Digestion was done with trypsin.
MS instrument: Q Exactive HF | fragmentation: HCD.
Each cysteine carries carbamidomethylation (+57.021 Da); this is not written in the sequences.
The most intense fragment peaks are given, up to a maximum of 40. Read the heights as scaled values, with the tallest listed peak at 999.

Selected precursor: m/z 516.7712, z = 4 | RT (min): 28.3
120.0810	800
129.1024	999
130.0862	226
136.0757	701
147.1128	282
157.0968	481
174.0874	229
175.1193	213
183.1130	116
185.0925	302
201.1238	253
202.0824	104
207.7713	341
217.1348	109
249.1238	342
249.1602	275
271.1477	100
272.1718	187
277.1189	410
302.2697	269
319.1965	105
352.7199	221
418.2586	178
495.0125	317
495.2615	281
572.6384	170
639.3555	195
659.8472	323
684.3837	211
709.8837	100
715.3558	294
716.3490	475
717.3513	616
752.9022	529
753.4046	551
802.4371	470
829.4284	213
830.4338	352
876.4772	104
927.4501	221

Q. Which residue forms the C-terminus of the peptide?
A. The residue is lysine (K).

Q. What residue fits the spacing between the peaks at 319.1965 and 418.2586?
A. Taking the difference yields 99.0621, in agreement with valine (V), residue mass 99.0684.

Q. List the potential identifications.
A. SPFEVSVDKAQGDASKVTAK, 0.99

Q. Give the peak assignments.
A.
m/z 147.1128: y1
m/z 319.1965: y3
m/z 418.2586: y4
m/z 352.7199: y7++
m/z 876.4772: y9
m/z 659.8472: y13++
m/z 752.9022: y15++
m/z 802.4371: y16++
m/z 495.0125: y19++++
m/z 185.0925: b2
m/z 716.3490: b14++
m/z 129.1024: y1-H2O
m/z 130.0862: y1-NH3
m/z 201.1238: y2-NH3
m/z 157.0968: a2
m/z 120.0810: imm F
m/z 495.2615: y19++++ isotope
m/z 753.4046: y15++ isotope